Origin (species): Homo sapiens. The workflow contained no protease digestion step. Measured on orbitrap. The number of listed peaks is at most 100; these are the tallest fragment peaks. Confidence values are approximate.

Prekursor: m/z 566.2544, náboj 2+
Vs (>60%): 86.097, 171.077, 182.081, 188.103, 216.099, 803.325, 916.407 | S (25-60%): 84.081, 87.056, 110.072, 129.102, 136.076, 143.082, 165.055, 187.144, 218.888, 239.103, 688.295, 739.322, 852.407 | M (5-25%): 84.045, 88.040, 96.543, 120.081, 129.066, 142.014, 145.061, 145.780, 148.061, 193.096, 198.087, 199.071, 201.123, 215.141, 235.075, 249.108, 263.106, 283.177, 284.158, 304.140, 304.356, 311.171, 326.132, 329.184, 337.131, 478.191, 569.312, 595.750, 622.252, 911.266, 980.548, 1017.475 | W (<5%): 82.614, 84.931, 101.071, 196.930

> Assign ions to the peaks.
182.081 [y1 +Y], 239.103 [y2 +G], 326.132 [y3 +S], 688.295 [y6 +KSM[Oxidation]], 803.325 [y7 +D], 916.407 [y8 +L], 216.099 [b2 +NT], 329.184 [b3 +L], 739.322 [y7-CH4SO], 852.407 [y8-CH4SO], 198.087 [b2-H2O], 199.071 [b2-NH3], 311.171 [b3-H2O], 87.056 [a1], 188.103 [a2], 145.061 [internal-SG], 187.144 [internal-TL-CO], 215.141 [internal-TL], 235.075 [internal-SM[Oxidation]], 84.081 [immonium K-NH3], 86.097 [immonium L/I], 88.040 [immonium D], 136.076 [immonium Y]

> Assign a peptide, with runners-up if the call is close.
NTLDKSM[Oxidation]SGY
Confidence: very strong, 99%
Could also be: nothing close

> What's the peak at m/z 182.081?
The signal at m/z 182.081 is annotated y1: the last residue (Y), charge 1+.